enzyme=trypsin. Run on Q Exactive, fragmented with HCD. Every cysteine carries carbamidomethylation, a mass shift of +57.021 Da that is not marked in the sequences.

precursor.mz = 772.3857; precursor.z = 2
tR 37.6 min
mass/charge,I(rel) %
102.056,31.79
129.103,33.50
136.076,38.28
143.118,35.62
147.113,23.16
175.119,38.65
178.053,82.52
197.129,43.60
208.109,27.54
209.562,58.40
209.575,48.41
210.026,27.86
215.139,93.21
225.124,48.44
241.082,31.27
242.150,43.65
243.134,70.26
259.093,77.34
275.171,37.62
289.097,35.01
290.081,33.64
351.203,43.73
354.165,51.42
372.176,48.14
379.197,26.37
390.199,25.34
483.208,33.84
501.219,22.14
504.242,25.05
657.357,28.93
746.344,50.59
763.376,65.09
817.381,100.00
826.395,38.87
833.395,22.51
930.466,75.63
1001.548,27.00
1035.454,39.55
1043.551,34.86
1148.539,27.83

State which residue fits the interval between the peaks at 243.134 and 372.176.
Here the gap is 129.042, a match for glutamate (E) with its residue mass of 129.043.

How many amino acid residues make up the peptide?
14 residues long.

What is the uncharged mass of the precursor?
1542.757 Da. Working: subtract the proton mass 1.00728 from the m/z, then multiply by 2.

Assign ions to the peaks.
mz,ion
102.056,a1
129.103,y1-H2O
147.113,y1
215.139,a2
225.124,b2-H2O
241.082,internal EE-H2O
243.134,b2
259.093,internal EE
275.171,y3
354.165,b3-H2O
372.176,b3
390.199,y4
483.208,b4-H2O
501.219,b4
504.242,y5
746.344,y7
763.376,precursor-H2O^2
817.381,y8
930.466,y9
1043.551,y10

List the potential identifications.
1. ELEELLANQNDAGK | confident, 99%

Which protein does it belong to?
Paramyosin (A0A1I8I3Y4), residues 2136 to 2149 (shared; other genes: 2).

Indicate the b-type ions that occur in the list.
b2, b3 and b4.